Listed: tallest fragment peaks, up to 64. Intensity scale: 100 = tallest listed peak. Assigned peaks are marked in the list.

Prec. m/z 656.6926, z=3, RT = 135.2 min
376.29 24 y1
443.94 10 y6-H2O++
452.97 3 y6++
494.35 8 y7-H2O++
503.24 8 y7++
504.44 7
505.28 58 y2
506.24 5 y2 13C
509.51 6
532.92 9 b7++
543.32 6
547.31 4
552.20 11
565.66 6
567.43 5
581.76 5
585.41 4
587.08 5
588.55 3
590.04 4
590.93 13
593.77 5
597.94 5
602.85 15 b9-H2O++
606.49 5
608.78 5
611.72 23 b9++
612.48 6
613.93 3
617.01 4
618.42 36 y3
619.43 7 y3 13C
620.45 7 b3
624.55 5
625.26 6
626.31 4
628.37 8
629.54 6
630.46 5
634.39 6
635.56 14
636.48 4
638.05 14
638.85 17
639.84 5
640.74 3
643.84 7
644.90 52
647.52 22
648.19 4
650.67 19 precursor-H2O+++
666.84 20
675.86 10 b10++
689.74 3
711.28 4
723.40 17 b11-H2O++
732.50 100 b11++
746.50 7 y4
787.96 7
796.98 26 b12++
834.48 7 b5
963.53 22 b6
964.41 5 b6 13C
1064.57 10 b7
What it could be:
- [TMT6plex]-YVQDVETGTQLEK[TMT6plex] - 99%
Mods: a TMT 6/10/11-plex tag on the N-terminus and a TMT 6/10/11-plex tag on K13
Calculated monoisotopic mass: 1967.0617 Da
Precursor mass error: -2.9 ppm
Matched intensity: 57%
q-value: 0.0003
Protein: Staphylococcal nuclease domain-containing protein 1 (Snd1, Q66X93)
Position in protein: 696-708
Taxon: Rattus norvegicus
Termini: one end was not made by the enzyme
Stretches of unproven order: Y1-Q3, D4-V5, G8-T9

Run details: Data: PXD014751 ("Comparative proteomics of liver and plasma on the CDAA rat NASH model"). Species sampled: Rattus norvegicus. Recorded for this sample: strain: Han Wistar (RjHan:WI); time: 12 weeks on diet; diet: CDAA and CSAA animals mixed in one TMT plex. Digestion of the proteins employed trypsin. MS2 spectra: CID, acquired on Orbitrap Fusion Lumos. The fragment scans are low resolution (about ±0.5 m/z).